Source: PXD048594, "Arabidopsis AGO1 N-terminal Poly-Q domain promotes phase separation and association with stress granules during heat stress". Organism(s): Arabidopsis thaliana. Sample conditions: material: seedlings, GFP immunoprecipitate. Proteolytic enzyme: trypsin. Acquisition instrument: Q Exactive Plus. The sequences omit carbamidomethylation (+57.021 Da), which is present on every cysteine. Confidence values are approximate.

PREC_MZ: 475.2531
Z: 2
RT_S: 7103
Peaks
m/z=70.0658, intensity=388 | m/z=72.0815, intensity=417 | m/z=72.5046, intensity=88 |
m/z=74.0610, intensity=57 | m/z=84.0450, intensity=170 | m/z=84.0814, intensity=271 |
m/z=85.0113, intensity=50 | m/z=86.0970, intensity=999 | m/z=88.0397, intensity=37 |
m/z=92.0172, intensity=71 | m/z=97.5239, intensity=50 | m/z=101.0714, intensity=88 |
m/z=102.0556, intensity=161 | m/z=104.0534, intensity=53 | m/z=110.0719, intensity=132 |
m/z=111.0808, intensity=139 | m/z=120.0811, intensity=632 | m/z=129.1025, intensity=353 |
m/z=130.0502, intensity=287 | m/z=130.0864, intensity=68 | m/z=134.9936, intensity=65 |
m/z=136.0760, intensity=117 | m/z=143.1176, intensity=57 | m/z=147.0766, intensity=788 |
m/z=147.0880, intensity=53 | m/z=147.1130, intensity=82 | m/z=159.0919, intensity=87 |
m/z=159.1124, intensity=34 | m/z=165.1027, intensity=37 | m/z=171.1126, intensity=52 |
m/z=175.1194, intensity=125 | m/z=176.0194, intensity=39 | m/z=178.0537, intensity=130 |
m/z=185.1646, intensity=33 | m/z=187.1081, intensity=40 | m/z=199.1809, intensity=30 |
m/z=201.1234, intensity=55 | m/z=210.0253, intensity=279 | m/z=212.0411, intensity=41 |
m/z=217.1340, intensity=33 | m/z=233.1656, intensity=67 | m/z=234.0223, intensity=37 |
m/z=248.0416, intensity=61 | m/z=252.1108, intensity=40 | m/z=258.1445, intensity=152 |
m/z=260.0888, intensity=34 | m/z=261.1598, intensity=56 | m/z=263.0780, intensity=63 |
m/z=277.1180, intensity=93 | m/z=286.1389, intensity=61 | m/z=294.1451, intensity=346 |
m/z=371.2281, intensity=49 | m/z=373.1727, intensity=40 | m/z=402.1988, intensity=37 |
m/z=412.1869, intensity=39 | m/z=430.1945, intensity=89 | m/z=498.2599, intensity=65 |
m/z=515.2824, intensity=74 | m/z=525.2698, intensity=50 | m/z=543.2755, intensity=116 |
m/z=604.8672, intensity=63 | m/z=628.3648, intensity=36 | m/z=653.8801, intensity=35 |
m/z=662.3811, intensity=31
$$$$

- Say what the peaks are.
  147.0766 [y1 +Q] | 294.1451 [y2 +F] | 171.1126 [b2 +LG] | 286.1389 [b3 +D] | 373.1727 [b4 +S] | 430.1945 [b5 +G] | 543.2755 [b6 +L] | 130.0502 [y1-NH3] | 277.1180 [y2-NH3] | 412.1869 [b5-H2O] | 525.2698 [b6-H2O] | 143.1176 [a2] | 258.1445 [a3] | 402.1988 [a5] | 515.2824 [a6] | 233.1656 [int IF-CO] | 260.0888 [int GDS] | 261.1598 [int IF] | 371.2281 [int SGLI] | 84.0450 [imm Q-NH3] | 86.0970 [imm L/I] | 88.0397 [imm D] | 101.0714 [imm Q] | 120.0811 [imm F]

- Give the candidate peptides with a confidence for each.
  LGDSGLIFQ
Certainty: secure

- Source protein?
  Cytosolic sulfotransferase 11 (SOT11, Q8RV79), residues 343 to 351; the same sequence is also encoded elsewhere (other genes: 2).

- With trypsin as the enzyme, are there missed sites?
  No missed cleavages.

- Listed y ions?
  y1 and y2.

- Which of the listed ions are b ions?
  b2, b3, b4, b5 and b6.